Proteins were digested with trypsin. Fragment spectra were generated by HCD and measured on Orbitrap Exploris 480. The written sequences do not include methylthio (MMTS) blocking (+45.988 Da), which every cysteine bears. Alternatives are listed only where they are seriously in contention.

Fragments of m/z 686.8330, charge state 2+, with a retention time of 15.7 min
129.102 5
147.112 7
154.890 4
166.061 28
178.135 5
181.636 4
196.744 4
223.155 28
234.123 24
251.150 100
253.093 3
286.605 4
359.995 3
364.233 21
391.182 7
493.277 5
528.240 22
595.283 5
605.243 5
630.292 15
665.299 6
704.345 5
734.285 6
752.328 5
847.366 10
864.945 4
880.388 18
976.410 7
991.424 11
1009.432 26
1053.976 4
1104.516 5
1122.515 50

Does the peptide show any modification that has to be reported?
None.

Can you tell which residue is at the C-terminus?
The residue is lysine (K).

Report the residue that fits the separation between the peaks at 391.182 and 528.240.
A gap of 137.058 fits histidine (H), residue mass 137.059.

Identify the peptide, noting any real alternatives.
{"LHIEGASHHDEK": "firm"}

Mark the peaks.
129.102 (y1-H2O); 147.112 (y1); 223.155 (a2); 251.150 (b2); 253.093 (HD internal); 364.233 (b3); 391.182 (y3); 493.277 (b4); 528.240 (y4); 630.292 (y11++); 665.299 (y5); 752.328 (y6); 880.388 (y8); 991.424 (y9-H2O); 1009.432 (y9); 1122.515 (y10)

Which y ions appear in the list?
y1, y3, y4, y5, y6, y8, y9, y10 and y11.

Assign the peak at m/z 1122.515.
m/z 1122.515 represents y10, namely the last 10 residues (IEGASHHDEK), charge 1+.

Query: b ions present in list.
b2, b3 and b4.

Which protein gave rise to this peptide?
Uncharacterized protein (AXG93_786s1030, A0A176WKC5), residues 36 to 47.